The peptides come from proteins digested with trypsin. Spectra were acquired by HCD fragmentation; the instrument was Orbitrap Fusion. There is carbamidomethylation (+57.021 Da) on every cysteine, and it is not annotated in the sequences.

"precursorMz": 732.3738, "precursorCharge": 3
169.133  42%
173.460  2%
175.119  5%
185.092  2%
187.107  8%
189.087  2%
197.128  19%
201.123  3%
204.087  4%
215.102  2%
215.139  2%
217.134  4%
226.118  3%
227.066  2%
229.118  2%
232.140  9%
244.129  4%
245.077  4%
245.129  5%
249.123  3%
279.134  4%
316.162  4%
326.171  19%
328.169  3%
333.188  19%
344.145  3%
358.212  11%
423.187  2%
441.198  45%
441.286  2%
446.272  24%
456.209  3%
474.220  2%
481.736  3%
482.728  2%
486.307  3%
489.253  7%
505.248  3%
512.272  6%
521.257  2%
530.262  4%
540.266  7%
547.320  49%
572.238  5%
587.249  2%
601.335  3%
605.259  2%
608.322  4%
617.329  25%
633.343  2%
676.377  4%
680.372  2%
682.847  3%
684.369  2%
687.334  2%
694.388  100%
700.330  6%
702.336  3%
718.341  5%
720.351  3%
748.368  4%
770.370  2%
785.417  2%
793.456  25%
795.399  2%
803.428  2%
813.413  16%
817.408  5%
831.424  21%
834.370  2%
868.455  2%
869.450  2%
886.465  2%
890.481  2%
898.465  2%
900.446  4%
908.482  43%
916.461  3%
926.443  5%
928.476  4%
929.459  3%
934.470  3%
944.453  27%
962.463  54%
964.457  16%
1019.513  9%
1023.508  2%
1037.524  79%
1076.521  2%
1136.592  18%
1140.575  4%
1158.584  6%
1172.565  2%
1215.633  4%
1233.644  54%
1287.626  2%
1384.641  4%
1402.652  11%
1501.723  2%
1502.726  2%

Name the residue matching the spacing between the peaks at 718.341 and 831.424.
Between the peaks lies a gap of 113.083, matching leucine or isoleucine (L/I), for which the residue mass is 113.084.

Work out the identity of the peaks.
ion	m/z
y1	175.12
y2	232.14
y3	333.19
y4	446.27
y6	680.37
y9	1023.51
y10	1136.59
y11	1233.64
y11^2	617.33
y12^2	682.85
y15^2	869.45
b2	215.10
b6	718.34
b7	831.42
b8	962.46
b8^2	481.74
b9^2	530.26
y3-NH3	316.16
y11-H2O	1215.63
y11-H2O^2	608.32
b4-NH3	441.20
b6-H2O	700.33
b7-H2O	813.41
b8-H2O	944.45
b9-H2O^2	521.26
a2	187.11
a7	803.43
a8	934.47
int. EDV	344.15
int. FLMP	489.25
int. P[+15.9949]FLM	505.25

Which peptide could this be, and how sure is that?
1) DVDKP[+15.9949]FLMPIEDVFSITGR - near certain

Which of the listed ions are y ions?
y1, y2, y3, y4, y6, y9, y10, y11, y12 and y15.

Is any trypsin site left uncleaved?
None present.

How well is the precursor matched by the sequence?
The error is +0.7 ppm relative to the theoretical m/z of 732.3733.

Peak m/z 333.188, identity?
For m/z 333.188, the assignment is y3: the last 3 residues (TGR), charge 1+.